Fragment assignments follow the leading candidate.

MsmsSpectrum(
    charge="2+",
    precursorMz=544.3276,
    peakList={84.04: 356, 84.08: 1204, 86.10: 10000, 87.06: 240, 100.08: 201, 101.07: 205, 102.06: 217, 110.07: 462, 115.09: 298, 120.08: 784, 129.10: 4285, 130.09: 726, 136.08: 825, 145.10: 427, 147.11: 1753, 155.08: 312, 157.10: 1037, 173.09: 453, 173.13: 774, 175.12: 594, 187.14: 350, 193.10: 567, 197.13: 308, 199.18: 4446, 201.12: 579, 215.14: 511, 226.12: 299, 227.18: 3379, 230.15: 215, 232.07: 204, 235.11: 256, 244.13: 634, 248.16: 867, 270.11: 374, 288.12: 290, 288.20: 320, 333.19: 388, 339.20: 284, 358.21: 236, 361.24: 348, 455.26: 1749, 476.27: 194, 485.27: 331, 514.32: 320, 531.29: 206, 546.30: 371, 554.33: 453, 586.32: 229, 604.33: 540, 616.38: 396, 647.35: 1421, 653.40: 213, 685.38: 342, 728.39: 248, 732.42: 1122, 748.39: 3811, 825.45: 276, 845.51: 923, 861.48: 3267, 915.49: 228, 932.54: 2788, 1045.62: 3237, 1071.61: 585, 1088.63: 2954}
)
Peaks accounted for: {"175.12": "y1", "333.19": "y3", "546.30": "y5", "647.35": "y6", "748.39": "y7", "861.48": "y8", "227.18": "b2", "199.18": "a2", "187.14": "IT-CO internal", "197.13": "IT-H2O internal", "215.14": "IT internal", "86.10": "immonium L/I", "87.06": "immonium N"}
Peptide call: LLITTNVSAR
Chance of being right: 99%
Modified residues: none; Intensity explained: 44%; Cleavages seen: 6 of 9; Protein match: RNA helicase (NEMVEDRAFT_v1g89179, A7RPJ2); Measured neutral mass: 1086.641 Da

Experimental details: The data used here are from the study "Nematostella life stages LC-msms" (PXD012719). organism=Nematostella vectensis. Proteins were digested with trypsin. Tandem mass spectra were obtained on Q Exactive. The software merged each recognised isotope cluster into one peak at charge 1.